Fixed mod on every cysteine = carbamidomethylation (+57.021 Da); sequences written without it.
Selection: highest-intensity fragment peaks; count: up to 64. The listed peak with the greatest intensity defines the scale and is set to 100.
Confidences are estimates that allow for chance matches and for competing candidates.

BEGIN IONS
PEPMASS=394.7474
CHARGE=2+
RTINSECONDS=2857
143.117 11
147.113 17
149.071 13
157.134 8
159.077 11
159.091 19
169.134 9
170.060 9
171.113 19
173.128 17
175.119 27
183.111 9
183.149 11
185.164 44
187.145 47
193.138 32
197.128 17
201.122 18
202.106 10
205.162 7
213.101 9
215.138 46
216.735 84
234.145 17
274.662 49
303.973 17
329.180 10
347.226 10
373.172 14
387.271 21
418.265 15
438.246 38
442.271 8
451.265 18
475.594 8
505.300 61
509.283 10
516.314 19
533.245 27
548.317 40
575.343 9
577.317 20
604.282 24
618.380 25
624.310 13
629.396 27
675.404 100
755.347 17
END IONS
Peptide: LGISALSK - 0.90
Calculated monoisotopic mass: 787.4804 Da | Explained intensity: 28% | Backbone bonds with an ion: 7 of 7 | Neutral mass: 787.480 Da
Assigned peaks: {"y(1)": 147.11, "y(2)": 234.15, "y(3)": 347.23, "y(4)": 418.27, "y(5)": 505.30, "y(6)": 618.38, "y(7)": 675.40, "b(2)": 171.11, "b(5)": 442.27, "y(4)-NH3^2": 201.12, "a(2)": 143.12, "internal-GISA": 329.18}

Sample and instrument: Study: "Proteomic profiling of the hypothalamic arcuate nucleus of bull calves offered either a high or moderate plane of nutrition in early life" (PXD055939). The sample material stems from Bos taurus. Proteolysis: trypsin. Instrument: Q Exactive HF (fragmentation by HCD).